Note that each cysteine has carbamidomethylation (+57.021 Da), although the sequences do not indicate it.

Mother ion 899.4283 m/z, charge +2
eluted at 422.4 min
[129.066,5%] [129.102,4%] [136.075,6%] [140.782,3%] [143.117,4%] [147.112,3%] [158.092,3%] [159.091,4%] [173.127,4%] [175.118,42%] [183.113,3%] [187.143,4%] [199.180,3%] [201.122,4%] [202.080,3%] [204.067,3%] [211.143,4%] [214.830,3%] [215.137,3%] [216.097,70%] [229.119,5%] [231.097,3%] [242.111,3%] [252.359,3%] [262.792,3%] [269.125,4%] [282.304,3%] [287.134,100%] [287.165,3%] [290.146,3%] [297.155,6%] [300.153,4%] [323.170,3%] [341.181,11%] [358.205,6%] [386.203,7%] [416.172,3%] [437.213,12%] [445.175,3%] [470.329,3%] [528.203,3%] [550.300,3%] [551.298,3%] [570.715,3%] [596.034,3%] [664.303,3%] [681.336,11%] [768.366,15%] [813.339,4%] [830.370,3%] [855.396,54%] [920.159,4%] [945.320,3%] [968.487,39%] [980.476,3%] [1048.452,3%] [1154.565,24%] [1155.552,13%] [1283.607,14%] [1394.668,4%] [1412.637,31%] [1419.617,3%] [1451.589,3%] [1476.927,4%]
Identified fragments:
mz,ion
158.09,y1-NH3
159.09,imm(W)
173.13,internal IS-CO
175.12,y1
183.11,internal IS-H2O
201.12,internal IS
216.10,b2
229.12,internal VE
269.13,b3-H2O
287.13,b3
290.15,y2
300.15,internal AVE
358.21,a4
386.20,b4
437.21,y3
550.30,y4
664.30,y5-NH3
681.34,y5
768.37,y6
813.34,b7-NH3
830.37,b7
855.40,y7
968.49,y8
1154.57,y9
1283.61,y10
1412.64,y11
Candidate: TNAVEEWISSMIFDR, 99%
Modifications: none | Calculated monoisotopic mass: 1796.8403 Da | Cleavages seen: 13 of 14 | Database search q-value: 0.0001 | Source protein: 1-alkyl-2-acetylglycerophosphocholine esterase (TRIADDRAFT_58422, B3S293) | Protein positions: 77-91 | Measured neutral mass: 1796.842 Da

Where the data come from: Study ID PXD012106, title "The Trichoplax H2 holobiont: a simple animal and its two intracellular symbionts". Biological source: Trichoplax sp. H2. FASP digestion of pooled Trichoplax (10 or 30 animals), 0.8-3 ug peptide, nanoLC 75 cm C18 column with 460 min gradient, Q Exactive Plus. Conditions of this sample: material: whole animals. The protease here was trypsin. Fragmented using HCD.